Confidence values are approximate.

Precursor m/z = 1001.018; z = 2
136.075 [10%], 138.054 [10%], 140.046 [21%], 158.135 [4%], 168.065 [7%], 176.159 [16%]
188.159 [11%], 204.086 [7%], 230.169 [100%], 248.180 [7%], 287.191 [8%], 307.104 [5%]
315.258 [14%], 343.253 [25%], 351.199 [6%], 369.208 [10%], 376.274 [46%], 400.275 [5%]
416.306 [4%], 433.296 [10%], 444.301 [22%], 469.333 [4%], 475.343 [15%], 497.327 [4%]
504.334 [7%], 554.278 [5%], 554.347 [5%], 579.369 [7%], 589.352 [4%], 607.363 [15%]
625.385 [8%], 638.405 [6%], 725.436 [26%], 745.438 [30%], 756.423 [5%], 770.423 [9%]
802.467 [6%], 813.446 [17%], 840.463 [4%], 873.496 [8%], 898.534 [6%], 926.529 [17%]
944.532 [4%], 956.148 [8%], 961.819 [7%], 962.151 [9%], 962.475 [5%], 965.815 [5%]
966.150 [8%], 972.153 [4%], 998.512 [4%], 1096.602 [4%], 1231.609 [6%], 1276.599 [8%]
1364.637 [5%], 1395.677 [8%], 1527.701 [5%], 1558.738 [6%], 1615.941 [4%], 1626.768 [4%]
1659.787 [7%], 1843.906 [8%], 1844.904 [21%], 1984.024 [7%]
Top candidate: (+229.16)-LTYYGGNYDSYVK(+229.16) (0.99)
Modified residues: a TMT 6/10/11-plex tag on the N-terminus and a TMT 6/10/11-plex tag on K13 | Order not fixed by the main ion series: G5-N7
Ions assigned:
  230.169 whole tag
  376.274 y1
  725.436 y4
  343.253 b1
  444.301 b2
  607.363 b3
  475.343 y2
  315.258 a1
  136.075 immonium Y
  770.423 b4
  1276.599 b9
  579.369 a3
  638.405 y3
  1231.609 y9
  589.352 b3-H2O
  998.512 b7
  840.463 y5
  416.306 a2

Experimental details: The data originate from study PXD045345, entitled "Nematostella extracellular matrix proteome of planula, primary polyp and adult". The sample was prepared from Nematostella vectensis. Conditions of this sample: material: decellularized mesoglea (extracellular matrix). Proteolysis was carried out with trypsin. Spectra were acquired on Q Exactive.